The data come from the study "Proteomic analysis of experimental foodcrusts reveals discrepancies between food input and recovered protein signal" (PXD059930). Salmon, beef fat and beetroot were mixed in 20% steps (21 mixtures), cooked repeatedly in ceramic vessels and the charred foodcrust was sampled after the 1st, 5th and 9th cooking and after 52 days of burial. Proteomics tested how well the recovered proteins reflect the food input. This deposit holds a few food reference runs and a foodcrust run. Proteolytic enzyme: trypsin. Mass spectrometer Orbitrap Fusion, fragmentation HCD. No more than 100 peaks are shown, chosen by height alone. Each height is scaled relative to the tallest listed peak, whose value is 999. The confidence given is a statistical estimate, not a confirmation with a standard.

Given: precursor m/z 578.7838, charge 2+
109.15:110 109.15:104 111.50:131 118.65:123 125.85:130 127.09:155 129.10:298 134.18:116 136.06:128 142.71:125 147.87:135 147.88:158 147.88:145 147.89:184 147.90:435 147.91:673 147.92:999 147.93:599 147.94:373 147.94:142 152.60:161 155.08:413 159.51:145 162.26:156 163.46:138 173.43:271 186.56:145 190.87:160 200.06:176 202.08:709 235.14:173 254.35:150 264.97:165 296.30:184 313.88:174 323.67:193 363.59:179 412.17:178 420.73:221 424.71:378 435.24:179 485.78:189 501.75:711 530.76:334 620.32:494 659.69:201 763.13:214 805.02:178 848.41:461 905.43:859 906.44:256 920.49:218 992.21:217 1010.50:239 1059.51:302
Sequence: PGPGPMGLMGSR (0.90)
Backbone bonds with an ion: 5 of 11
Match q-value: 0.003
Cleavage: one end was not made by the enzyme
Labelled peaks:
| m/z | ion |
|---|---|
| 620.32 | y6 |
| 848.41 | y8 |
| 424.71 | y8(2+) |
| 905.43 | y9 |
| 501.75 | y10(2+) |
| 1059.51 | y11 |
| 155.08 | b2 |
| 127.09 | a2 |
| 906.44 | y9 13C |